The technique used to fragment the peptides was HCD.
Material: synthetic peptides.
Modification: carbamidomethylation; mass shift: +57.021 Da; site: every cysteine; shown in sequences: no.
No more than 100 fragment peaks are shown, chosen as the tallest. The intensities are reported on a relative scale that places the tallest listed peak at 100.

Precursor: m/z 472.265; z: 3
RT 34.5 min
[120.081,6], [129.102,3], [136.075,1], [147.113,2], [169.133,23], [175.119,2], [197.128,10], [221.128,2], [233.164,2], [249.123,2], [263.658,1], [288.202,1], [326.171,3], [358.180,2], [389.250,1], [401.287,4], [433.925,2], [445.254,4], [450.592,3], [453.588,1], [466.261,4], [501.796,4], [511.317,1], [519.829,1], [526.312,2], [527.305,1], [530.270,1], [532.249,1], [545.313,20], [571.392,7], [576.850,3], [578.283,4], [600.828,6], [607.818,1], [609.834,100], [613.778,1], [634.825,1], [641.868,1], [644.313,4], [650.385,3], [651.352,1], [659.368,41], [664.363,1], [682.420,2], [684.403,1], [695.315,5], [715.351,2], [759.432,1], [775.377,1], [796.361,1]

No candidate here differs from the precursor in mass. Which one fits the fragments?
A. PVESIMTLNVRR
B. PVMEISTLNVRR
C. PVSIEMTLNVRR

The peptide is PVESIMTLNVRR (A).

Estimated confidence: 0.99
Interpreted peaks: y1 = 175.119, y7^2 = 445.254, y8^2 = 501.796, y9^2 = 545.313, y10^2 = 609.834, y11^2 = 659.368, b2 = 197.128, b3 = 326.171, y4-17 = 527.305, y10-18^2 = 600.828, a2 = 169.133, parent-18^3 = 466.261